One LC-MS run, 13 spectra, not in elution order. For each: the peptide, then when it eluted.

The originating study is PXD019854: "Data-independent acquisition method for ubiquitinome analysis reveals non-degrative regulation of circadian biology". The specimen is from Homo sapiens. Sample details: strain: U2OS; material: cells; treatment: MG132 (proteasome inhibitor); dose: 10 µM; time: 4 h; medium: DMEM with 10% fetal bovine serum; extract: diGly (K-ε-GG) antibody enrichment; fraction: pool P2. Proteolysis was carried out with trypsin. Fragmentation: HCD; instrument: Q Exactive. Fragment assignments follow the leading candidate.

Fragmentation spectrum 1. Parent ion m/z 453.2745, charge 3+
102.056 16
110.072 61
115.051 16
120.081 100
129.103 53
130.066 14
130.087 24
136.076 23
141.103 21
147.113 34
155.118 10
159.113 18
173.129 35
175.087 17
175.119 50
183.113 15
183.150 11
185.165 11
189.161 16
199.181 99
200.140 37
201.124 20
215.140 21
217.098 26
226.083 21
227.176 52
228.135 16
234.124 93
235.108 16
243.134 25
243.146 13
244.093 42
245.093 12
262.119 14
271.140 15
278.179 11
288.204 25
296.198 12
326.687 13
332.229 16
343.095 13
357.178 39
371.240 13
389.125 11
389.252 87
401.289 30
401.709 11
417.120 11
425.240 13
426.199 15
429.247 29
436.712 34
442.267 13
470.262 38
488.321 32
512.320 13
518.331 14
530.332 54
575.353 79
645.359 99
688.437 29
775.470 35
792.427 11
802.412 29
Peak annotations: {"y1": 147.113, "y2": 389.252, "y3": 488.321, "y4": 575.353, "y5": 688.437, "y6": 775.470, "b2": 227.176, "b4": 470.262, "y1-H2O": 129.103, "y1-NH3": 130.087, "y2-H2O": 371.240, "a2": 199.181, "a4": 442.267, "int LEN": 357.178, "int SVK(gg)": 429.247, "E immonium": 102.056}
Likeliest peptide: ILENISLSVK(gg)K
Estimated confidence: 0.99
tR = 60.7 min

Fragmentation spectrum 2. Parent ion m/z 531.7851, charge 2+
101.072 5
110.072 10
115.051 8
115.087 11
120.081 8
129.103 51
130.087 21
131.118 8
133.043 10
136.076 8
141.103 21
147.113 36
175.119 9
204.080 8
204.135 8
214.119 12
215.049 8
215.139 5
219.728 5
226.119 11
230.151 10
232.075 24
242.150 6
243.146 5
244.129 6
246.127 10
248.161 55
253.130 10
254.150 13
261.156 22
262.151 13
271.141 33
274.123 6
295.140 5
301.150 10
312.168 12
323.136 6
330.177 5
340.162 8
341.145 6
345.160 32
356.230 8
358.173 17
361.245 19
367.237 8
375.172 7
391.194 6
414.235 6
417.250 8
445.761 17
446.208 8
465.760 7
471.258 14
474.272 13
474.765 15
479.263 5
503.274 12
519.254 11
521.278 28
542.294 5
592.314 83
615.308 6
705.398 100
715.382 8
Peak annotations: {"y1": 147.113, "y2": 248.161, "y3": 361.245, "y4": 521.278, "y5": 592.314, "y6": 705.398, "y7++": 474.272, "b2": 358.173, "b3": 471.258, "b4": 542.294, "y1-H2O": 129.103, "y1-NH3": 130.087, "y2-H2O": 230.151, "y7-NH3++": 465.760, "b2-H2O": 340.162, "b2-NH3": 341.145, "a2": 330.177, "int AC(cam)-CO": 204.080, "int IT": 215.139, "int AC(cam)": 232.075, "int C(cam)I-CO": 246.127, "int C(cam)I": 274.123, "int LAC(cam)": 345.160, "int K(gg)L": 356.230, "int C(cam)IT": 375.172, "int AC(cam)IT": 446.208, "C(cam) immonium": 133.043}
Likeliest peptide: DK(gg)LAC(cam)ITK
Estimated confidence: 0.99
tR = 28.7 min

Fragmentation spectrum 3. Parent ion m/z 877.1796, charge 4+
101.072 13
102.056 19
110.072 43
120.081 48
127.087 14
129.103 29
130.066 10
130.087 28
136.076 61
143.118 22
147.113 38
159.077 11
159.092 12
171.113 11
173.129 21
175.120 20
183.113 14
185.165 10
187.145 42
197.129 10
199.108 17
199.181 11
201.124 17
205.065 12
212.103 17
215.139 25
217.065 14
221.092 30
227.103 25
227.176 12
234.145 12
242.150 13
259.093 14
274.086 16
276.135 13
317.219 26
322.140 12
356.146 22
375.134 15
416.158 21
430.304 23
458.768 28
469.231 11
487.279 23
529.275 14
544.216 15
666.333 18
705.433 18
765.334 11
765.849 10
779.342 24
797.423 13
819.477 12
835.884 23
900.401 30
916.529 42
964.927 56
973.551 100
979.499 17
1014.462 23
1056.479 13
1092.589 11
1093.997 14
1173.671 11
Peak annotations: {"y1": 147.113, "y3": 317.219, "y4": 430.304, "y6": 705.433, "y7": 819.477, "y8": 916.529, "y8++": 458.768, "y9": 973.551, "y9++": 487.279, "y11": 1173.671, "b3": 416.158, "b4": 544.216, "b12++": 779.342, "b13++": 835.884, "b14++": 900.401, "b15++": 964.927, "b16++": 1014.462, "y1-H2O": 129.103, "y1-NH3": 130.087, "b17-NH3++": 1056.479, "int IG-CO": 143.118, "int TG": 159.077, "int IG": 171.113, "int VT-CO": 173.129, "int VT-H2O": 183.113, "int VT": 201.124, "int GM(ox)": 205.065, "int PN": 212.103, "int QL": 242.150, "int EE": 259.093, "int FQ": 276.135, "Q immonium": 101.072, "E immonium": 102.056, "H immonium": 110.072, "F immonium": 120.081, "Y immonium": 136.076, "W immonium": 159.092}
Likeliest peptide: YDHQAEEDLRNWIEEVTGM(ox)SIGPNFQLGLK
Estimated confidence: 0.90
Probably co-isolated: YGTPEELQELVDTAHSM(ox)GIIVLLDVVHSHASK [z=4] - b2 221.092, y2 234.145, b3 322.140, y5 529.275, y6 666.333, y9 979.499, y10 1092.589
tR = 103.1 min

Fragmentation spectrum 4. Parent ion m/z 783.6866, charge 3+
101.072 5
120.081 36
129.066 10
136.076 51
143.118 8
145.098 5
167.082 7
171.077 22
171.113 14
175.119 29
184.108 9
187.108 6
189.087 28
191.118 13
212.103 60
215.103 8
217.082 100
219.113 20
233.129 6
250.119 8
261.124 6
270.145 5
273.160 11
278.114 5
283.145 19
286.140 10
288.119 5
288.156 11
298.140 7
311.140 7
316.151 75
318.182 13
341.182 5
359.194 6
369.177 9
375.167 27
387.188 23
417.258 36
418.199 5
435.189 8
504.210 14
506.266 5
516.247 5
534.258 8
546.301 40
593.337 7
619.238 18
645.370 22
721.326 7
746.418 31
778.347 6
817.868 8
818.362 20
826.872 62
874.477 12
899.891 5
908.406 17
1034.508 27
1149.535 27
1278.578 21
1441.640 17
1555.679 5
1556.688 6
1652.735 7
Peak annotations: {"y1": 175.119, "y2": 417.258, "y3": 546.301, "y4": 645.370, "y5": 746.418, "y6": 874.477, "y7": 1034.508, "y8": 1149.535, "y9": 1278.578, "y10": 1441.640, "y10++": 721.326, "y11": 1555.679, "y11++": 778.347, "y12": 1652.735, "y12++": 826.872, "b2": 217.082, "b3": 316.151, "b4": 387.188, "b5": 534.258, "y12-H2O++": 817.868, "y12-NH3++": 818.362, "y13-NH3++": 899.891, "b3-H2O": 298.140, "b4-H2O": 369.177, "b5-H2O": 516.247, "a2": 189.087, "a3": 288.156, "a4": 359.194, "a5": 506.266, "int VA-CO": 143.118, "int VA": 171.113, "int PN-CO": 184.108, "int DV-CO": 187.108, "int AF-CO": 191.118, "int PN": 212.103, "int DV": 215.103, "int AF": 219.113, "int YP-CO": 233.129, "int NY-CO": 250.119, "int YP": 261.124, "int NY": 278.114, "int FY-CO": 283.145, "int DVA": 286.140, "int FY": 311.140, "int VAF": 318.182, "int YPN": 375.167, "int PNYE": 504.210, "int PNYED": 619.238, "Q immonium": 101.072, "F immonium": 120.081, "Y immonium": 136.076, "y11 M+1": 1556.688}
Likeliest peptide: TDVAFYPNYEDC(cam)QTVEK(gg)R
Estimated confidence: 0.99
tR = 59.7 min

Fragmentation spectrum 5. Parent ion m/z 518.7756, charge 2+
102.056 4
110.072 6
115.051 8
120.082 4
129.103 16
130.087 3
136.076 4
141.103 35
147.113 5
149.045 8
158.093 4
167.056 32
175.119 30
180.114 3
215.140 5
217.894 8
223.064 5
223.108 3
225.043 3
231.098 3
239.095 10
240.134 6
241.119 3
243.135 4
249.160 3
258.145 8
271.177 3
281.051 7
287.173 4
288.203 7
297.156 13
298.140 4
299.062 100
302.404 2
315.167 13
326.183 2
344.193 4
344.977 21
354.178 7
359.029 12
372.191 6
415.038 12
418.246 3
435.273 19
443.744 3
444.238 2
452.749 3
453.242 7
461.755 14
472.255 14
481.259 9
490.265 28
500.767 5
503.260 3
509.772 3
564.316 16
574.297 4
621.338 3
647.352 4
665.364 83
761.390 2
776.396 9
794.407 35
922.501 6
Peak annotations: {"y1": 175.119, "y2": 288.203, "y3": 435.273, "y4": 564.316, "y5": 665.364, "y6": 794.407, "b2": 372.191, "y1-NH3": 158.093, "y2-NH3": 271.177, "y3-NH3": 418.246, "y5-H2O": 647.352, "y6-H2O": 776.396, "b2-H2O": 354.178, "a2": 344.193, "precursor-H2O++": 509.772, "E immonium": 102.056, "F immonium": 120.082}
Likeliest peptide: K(gg)ETEFLR
Estimated confidence: 0.99
tR = 25.6 min

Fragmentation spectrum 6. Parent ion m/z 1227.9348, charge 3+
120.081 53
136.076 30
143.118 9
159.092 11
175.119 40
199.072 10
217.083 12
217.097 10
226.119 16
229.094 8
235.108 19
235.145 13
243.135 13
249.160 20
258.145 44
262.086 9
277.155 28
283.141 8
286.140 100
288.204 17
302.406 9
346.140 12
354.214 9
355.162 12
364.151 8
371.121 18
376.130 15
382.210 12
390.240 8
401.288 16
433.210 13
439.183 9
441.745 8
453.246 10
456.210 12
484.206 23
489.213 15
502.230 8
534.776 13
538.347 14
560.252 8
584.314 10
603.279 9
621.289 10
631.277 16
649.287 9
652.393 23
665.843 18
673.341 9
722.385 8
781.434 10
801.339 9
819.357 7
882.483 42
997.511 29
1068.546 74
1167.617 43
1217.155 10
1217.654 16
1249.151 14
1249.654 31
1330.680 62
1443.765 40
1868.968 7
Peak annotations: {"y1": 175.119, "y2": 288.204, "y3": 401.288, "y4": 538.347, "y5": 652.393, "y6": 781.434, "y7": 882.483, "y7++": 441.745, "y8": 997.511, "y9": 1068.546, "y9++": 534.776, "y10": 1167.617, "y10++": 584.314, "y11": 1330.680, "y11++": 665.843, "y12": 1443.765, "y12++": 722.385, "y22++": 1249.151, "b3": 286.140, "b4": 433.210, "b6": 649.287, "y22-CH4SO++": 1217.155, "b5-H2O": 502.230, "b6-H2O": 631.277, "b8-H2O": 819.357, "a3": 258.145, "a6": 621.289, "int SE-H2O": 199.072, "int SE": 217.083, "int FS-H2O": 217.097, "int PQ": 226.119, "int NN": 229.094, "int FS": 235.108, "int IY-CO": 249.160, "int M(ox)N": 262.086, "int IY": 277.155, "int PQG": 283.141, "int FSE-H2O": 346.140, "int FSE": 364.151, "int M(ox)NN": 376.130, "int PQGV": 382.210, "int IIY": 390.240, "int PQGVA": 453.246, "int IM(ox)NN": 489.213, "F immonium": 120.081, "Y immonium": 136.076, "y22-CH4SO++ M+1": 1217.654, "y22++ M+1": 1249.654}
Likeliest peptide: DGIFSESTFNSPQGVAIM(ox)NNIIYVADTENHLIR
Estimated confidence: 0.99
tR = 97.9 min

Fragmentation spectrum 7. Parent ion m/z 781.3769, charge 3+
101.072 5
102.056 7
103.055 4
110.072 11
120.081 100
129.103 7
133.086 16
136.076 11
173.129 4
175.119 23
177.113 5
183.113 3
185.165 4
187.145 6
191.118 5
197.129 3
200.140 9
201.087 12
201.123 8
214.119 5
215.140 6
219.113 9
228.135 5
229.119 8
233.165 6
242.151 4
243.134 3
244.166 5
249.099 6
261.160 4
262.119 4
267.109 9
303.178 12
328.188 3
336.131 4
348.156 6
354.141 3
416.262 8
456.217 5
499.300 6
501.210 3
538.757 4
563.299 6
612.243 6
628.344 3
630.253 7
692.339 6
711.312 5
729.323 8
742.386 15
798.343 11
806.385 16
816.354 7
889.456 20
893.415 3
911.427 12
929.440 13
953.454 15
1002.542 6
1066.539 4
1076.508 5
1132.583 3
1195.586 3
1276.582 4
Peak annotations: {"y1": 175.119, "y2": 303.178, "y3": 416.262, "y4": 563.299, "y5": 692.339, "y6": 806.385, "y7": 953.454, "y8": 1066.539, "y9": 1195.586, "b2": 267.109, "b3": 354.141, "b4": 501.210, "b5": 630.253, "b6": 729.323, "b7": 816.354, "b8": 929.440, "b9": 1076.508, "b9++": 538.757, "b11": 1276.582, "y4-CH4SO": 499.300, "y5-CH4SO": 628.344, "y6-CH4SO": 742.386, "y7-CH4SO": 889.456, "y8-CH4SO": 1002.542, "b2-H2O": 249.099, "b3-H2O": 336.131, "b5-H2O": 612.243, "b6-H2O": 711.312, "b7-H2O": 798.343, "b8-H2O": 911.427, "b8-H2O++": 456.217, "a1": 102.056, "int SL-CO": 173.129, "int SL-H2O": 183.113, "int FA-CO": 191.118, "int AE": 201.087, "int SL": 201.123, "int EL-CO": 215.140, "int FA": 219.113, "int EV": 229.119, "int LF-CO": 233.165, "int LQ": 242.151, "int EL": 243.134, "int LF": 261.160, "int FN": 262.119, "int FAE": 348.156, "Q immonium": 101.072, "H immonium": 110.072, "F immonium": 120.081}
Likeliest peptide: EHSFEVSLFAELFNEM(ox)LQR
Estimated confidence: 0.99
tR = 100.6 min

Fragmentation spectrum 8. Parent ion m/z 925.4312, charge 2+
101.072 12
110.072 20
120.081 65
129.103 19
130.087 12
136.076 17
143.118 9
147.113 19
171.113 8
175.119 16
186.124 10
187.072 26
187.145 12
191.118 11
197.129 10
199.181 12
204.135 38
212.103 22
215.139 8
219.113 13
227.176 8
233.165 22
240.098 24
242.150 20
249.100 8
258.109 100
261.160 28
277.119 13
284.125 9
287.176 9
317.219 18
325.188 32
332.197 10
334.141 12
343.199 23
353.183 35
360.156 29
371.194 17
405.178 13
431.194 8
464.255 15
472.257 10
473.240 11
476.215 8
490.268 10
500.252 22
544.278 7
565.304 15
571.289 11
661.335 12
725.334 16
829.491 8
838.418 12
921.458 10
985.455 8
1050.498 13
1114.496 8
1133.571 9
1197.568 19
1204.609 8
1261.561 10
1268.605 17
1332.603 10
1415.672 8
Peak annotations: {"y1": 147.113, "y2": 204.135, "y3": 317.219, "y4": 464.255, "y5": 565.304, "y6": 725.334, "y7": 838.418, "y8": 985.455, "y9": 1114.496, "y10": 1261.561, "y11": 1332.603, "b2": 187.072, "b3": 258.109, "b4": 371.194, "y1-H2O": 129.103, "y1-NH3": 130.087, "y2-H2O": 186.124, "y6-CH4SO": 661.335, "y8-CH4SO": 921.458, "y9-CH4SO": 1050.498, "y10-CH4SO": 1197.568, "y11-CH4SO": 1268.605, "y12-CH4SO": 1415.672, "b3-H2O": 240.098, "b4-H2O": 353.183, "b5-H2O": 500.252, "b6-H2O": 571.289, "a4": 343.199, "int LG-CO": 143.118, "int LG": 171.113, "int FA-CO": 191.118, "int FA": 219.113, "int LF-CO": 233.165, "int GAL": 242.150, "int LF": 261.160, "int FE": 277.119, "int ALF": 332.197, "F immonium": 120.081}
Likeliest peptide: EGALFAFEM(ox)LC(cam)TM(ox)LGK
Estimated confidence: 0.99
tR = 91.1 min

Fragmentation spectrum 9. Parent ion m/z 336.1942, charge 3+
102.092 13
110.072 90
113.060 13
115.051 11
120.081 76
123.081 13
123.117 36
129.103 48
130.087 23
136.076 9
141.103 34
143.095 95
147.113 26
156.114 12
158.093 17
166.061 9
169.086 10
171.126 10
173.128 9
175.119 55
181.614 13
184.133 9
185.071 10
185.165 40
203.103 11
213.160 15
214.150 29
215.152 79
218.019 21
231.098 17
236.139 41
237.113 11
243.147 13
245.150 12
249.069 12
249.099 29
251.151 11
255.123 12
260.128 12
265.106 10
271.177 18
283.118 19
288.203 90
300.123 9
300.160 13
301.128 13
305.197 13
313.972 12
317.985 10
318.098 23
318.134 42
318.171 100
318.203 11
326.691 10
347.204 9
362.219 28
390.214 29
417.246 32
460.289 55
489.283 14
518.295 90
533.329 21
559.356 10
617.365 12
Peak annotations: {"y1": 175.119, "y2": 288.203, "y3": 417.246, "y4": 518.295, "y5": 617.365, "b2": 390.214, "b3": 489.283, "y1-NH3": 158.093, "y2-NH3": 271.177, "b3-H2O++": 236.139, "a1": 215.152, "a2": 362.219, "F immonium": 120.081}
Likeliest peptide: K(gg)FVTELR
Estimated confidence: 0.98
tR = 33.3 min

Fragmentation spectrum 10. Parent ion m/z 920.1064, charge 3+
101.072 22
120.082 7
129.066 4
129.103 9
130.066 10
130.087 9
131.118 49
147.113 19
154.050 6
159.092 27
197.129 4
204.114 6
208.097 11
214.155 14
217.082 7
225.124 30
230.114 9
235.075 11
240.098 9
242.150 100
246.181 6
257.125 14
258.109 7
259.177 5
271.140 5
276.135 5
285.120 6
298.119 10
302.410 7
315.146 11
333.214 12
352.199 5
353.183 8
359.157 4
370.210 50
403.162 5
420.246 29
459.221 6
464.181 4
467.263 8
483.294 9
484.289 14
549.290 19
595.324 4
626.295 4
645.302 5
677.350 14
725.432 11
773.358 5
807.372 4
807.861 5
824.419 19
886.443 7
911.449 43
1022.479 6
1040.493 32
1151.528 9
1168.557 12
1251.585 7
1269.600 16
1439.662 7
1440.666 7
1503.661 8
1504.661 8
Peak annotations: {"y1": 147.113, "y2": 246.181, "y3": 333.214, "y4": 420.246, "y5": 549.290, "y6": 677.350, "y7": 824.419, "y8": 911.449, "y9": 1040.493, "y10": 1168.557, "y11": 1269.600, "y13": 1503.661, "b2": 242.150, "b3": 370.210, "b4": 483.294, "b5": 725.432, "y1-H2O": 129.103, "y1-NH3": 130.087, "y9-H2O": 1022.479, "y10-NH3": 1151.528, "y11-H2O": 1251.585, "y11-H2O++": 626.295, "y13-CH4SO": 1439.662, "y14-NH3++": 807.861, "b2-NH3": 225.124, "b3-H2O": 352.199, "b3-NH3": 353.183, "a2": 214.155, "int SE": 217.082, "int TQ": 230.114, "int SM(ox)": 235.075, "int QE-H2O": 240.098, "int QQ": 257.125, "int QE": 258.109, "int FQ": 276.135, "int WQ": 315.146, "int TQE": 359.157, "int SEW": 403.162, "int K(gg)SE": 459.221, "int QSM(ox)T": 464.181, "int QLK(gg)": 484.289, "int K(gg)SEW": 645.302, "Q immonium": 101.072, "F immonium": 120.082, "W immonium": 159.092, "y13-CH4SO M+1": 1440.666, "y13 M+1": 1504.661}
Likeliest peptide: IQQLK(gg)SEWQSM(ox)TQESFQESSVK
Estimated confidence: 0.99
tR = 60.3 min

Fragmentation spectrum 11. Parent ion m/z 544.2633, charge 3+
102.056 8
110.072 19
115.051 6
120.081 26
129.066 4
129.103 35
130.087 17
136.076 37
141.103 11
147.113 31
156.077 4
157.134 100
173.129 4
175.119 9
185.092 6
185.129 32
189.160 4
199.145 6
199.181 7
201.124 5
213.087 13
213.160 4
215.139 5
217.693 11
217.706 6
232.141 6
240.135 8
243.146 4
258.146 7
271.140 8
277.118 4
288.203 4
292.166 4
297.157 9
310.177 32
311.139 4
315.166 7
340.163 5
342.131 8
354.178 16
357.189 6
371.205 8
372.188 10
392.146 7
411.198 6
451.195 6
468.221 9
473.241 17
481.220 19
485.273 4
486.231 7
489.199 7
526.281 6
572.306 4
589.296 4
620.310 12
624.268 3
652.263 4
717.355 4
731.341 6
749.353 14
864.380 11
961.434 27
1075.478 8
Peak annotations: {"y1": 147.113, "y2": 310.177, "y3": 473.241, "y4": 620.310, "y5": 749.353, "y6": 864.380, "y7": 961.434, "y7++": 481.220, "y8": 1075.478, "b2": 185.129, "y1-H2O": 129.103, "y1-NH3": 130.087, "y2-H2O": 292.166, "y5-H2O": 731.341, "a2": 157.134, "int PD-CO": 185.092, "int PD": 213.087, "int EF": 277.118, "int FY": 311.139, "int PDE": 342.131, "int EK(gg)-H2O": 354.178, "int K(gg)N": 357.189, "int EK(gg)": 372.188, "int DEF": 392.146, "int EK(gg)N-H2O": 468.221, "int LEK(gg)": 485.273, "int EK(gg)N": 486.231, "int PDEF": 489.199, "int PDEFY": 652.263, "E immonium": 102.056, "F immonium": 120.081, "Y immonium": 136.076}
Likeliest peptide: ALEK(gg)NPDEFYYK
Estimated confidence: 0.99
tR = 47.4 min

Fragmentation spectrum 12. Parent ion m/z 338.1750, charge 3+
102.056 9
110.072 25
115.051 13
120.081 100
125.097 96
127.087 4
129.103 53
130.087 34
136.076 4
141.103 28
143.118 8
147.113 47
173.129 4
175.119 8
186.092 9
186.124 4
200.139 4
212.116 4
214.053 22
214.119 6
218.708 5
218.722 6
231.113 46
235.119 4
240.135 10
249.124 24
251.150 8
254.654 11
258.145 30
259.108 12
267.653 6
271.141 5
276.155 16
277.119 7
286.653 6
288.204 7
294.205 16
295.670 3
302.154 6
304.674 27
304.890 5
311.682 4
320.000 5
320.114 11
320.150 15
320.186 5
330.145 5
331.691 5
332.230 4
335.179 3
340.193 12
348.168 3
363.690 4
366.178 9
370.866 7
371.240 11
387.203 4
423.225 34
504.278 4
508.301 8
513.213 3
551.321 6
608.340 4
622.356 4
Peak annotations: {"y1": 147.113, "y2": 276.155, "y3": 423.225, "y3++": 212.116, "b2": 277.119, "y1-H2O": 129.103, "y1-NH3": 130.087, "y2-H2O": 258.145, "b2-H2O": 259.108, "b3-H2O": 330.145, "a1": 102.056, "a2": 249.124, "F immonium": 120.081}
Likeliest peptide: EFAK(gg)FEK
Estimated confidence: 0.95
tR = 28.3 min

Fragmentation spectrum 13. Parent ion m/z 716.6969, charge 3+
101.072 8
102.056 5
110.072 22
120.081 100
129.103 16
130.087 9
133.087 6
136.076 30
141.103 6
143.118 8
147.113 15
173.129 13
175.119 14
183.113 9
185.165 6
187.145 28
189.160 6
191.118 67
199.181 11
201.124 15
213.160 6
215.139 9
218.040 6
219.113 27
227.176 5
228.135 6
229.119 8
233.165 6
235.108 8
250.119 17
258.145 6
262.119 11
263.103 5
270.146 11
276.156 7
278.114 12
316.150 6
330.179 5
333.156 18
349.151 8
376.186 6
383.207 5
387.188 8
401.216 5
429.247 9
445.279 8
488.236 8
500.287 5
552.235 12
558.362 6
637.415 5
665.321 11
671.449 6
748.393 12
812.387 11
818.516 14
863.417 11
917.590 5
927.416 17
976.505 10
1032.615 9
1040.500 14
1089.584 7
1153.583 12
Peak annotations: {"y1": 147.113, "y2": 276.156, "y4": 552.235, "y5": 665.321, "y6": 812.387, "y7": 927.416, "y8": 1040.500, "y9": 1153.583, "b2": 219.113, "b3": 333.156, "y1-H2O": 129.103, "y1-NH3": 130.087, "y2-H2O": 258.145, "y3-H2O": 387.188, "y4-CH4SO": 488.236, "y6-CH4SO": 748.393, "y7-CH4SO": 863.417, "y8-CH4SO": 976.505, "y9-CH4SO": 1089.584, "a2": 191.118, "int VL-CO": 185.165, "int LL-CO": 199.181, "int LD-CO": 201.124, "int VL": 213.160, "int LL": 227.176, "int LD": 229.119, "int YA": 235.108, "int NY-CO": 250.119, "int FN": 262.119, "int DF": 263.103, "int NY": 278.114, "int SK(gg)": 330.179, "int NYA": 349.151, "int LDF": 376.186, "int ASK(gg)-H2O": 383.207, "int ASK(gg)": 401.216, "int SK(gg)V": 429.247, "int ASK(gg)V": 500.287, "E immonium": 102.056, "F immonium": 120.081, "Y immonium": 136.076}
Likeliest peptide: AFNYASK(gg)VLLDFLM(ox)EEK
Estimated confidence: 0.99
tR = 96.7 min